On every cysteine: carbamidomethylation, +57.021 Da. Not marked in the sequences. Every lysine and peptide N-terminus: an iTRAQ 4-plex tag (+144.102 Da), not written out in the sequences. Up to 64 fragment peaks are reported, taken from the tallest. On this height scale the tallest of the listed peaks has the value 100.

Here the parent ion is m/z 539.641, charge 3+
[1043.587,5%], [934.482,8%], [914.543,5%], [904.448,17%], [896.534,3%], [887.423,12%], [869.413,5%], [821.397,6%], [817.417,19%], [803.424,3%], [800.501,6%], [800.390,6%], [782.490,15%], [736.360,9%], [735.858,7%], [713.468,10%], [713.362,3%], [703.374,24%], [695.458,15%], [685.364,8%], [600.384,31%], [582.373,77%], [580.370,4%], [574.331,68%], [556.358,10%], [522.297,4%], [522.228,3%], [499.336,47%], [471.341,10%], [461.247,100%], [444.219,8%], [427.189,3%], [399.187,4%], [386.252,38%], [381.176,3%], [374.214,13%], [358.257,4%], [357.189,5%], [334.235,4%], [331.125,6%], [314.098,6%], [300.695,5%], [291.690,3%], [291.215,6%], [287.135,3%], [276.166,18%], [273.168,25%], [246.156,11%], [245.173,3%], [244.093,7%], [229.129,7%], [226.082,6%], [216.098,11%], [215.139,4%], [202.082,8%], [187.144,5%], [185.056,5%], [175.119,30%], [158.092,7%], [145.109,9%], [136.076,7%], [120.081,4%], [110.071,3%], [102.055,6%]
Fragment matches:
175.119 → y1
246.156 → y2
374.214 → y3
461.247 → y4
574.331 → y5
703.374 → y6
817.417 → y7
904.448 → y8
273.168 → b1
386.252 → b2
499.336 → b3
600.384 → b4
713.468 → b5
800.501 → b6
914.543 → b7
1043.587 → b8
158.092 → y1-17
229.129 → y2-17
357.189 → y3-17
444.219 → y4-17
685.364 → y6-18
800.390 → y7-17
887.423 → y8-17
582.373 → b4-18
695.458 → b5-18
782.490 → b6-18
896.534 → b7-18
245.173 → a1
358.257 → a2
471.341 → a3
187.144 → int(LT-28)
202.082 → int(SN)
215.139 → int(LT)
216.098 → int(SQ)
226.082 → int(NE-18)
244.093 → int(NE)
287.135 → int(SQA)
331.125 → int(SNE)
102.055 → immonium E
145.109 → tag ion
Interpretation: QLLTLSNELSQAR (prob. 99%)
PTMs: only the fixed ones
Formula: C66[13C]3H121N20[15N]O23
Monoisotopic mass: 1615.9015 Da
Matched intensity: 84%
Protein match: Ezrin (Ezr, P26040)
Observed mass: 1615.901 Da
Stretches of unproven order: none

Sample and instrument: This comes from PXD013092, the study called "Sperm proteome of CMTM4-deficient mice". This sample is of Mus musculus origin. Sample conditions: material: sperm; itraq mix: Cmtm4 knockout and wild type. Proteins were proteolysed with trypsin. Acquired on Q Exactive.